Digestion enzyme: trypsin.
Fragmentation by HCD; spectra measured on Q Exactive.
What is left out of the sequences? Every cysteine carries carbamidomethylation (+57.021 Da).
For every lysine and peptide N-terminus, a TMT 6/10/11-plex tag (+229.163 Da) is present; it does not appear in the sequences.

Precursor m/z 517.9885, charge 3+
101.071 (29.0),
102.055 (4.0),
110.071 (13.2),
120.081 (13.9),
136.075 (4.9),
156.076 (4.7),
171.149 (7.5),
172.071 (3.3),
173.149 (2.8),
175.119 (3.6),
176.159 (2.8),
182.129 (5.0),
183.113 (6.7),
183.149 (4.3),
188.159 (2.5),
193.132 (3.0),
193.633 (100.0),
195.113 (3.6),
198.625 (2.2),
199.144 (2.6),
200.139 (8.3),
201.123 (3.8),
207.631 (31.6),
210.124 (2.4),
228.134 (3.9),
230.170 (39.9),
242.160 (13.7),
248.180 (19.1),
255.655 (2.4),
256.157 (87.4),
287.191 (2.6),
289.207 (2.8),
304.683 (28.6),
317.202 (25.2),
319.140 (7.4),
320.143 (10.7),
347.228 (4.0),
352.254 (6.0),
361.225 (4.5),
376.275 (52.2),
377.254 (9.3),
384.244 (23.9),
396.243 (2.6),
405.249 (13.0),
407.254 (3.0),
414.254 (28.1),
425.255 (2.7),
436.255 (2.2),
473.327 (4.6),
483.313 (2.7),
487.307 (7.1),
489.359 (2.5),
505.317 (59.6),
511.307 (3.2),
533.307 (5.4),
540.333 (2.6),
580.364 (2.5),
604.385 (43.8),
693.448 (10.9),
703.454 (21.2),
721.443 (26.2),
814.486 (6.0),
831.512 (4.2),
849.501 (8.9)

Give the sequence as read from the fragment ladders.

Given a precursor m/z of 517.9885 and a charge of 3+, the neutral mass equals 1550.944 Da.

Start at 19.018 (water plus a proton) and follow the y series from the C-terminus:
y1 376.275: +357.257 = K(+229.16)
y2 505.317: +129.042 = E
y3 604.385: +99.068 = V
y4 703.454: +99.069 = V
y5 831.512: +128.058 = Q
Gap from the last y ion to MH+: 720.44 = residues left unassigned

From a start of one proton (1.007), the b ions read from the N-terminal end:
b1 317.202: +316.195 = S with the terminal +229.16
b2 414.254: +97.052 = P
b3 511.307: +97.053 = P
b5 721.443: +210.136 = maybe L/I + P; order not shown
b6 849.501: +128.058 = Q

That gives SPP(210.136 Da)QVVEK; these steps do not settle the rest.

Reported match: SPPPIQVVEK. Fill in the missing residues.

PI weighs 210.137, for the gap of 210.136.
Total: 1550.944 Da calculated, 1550.944 Da from the precursor.

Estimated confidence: 99%
Explained peaks:
- 101.071: immonium Q
- 102.055: immonium E
- 230.170: tag ion
- 289.207: a1
- 317.202: b1
- 376.275: y1
- 396.243: b2-H2O
- 405.249: internal PPPI
- 407.254: y5-H2O++
- 414.254: b2
- 436.255: internal PPIQ
- 483.313: a3
- 487.307: y2-H2O
- 505.317: y2
- 511.307: b3
- 533.307: internal PPPIQ
- 604.385: y3
- 693.448: a5
- 703.454: y4
- 721.443: b5
- 814.486: y5-NH3
- 831.512: y5
- 849.501: b6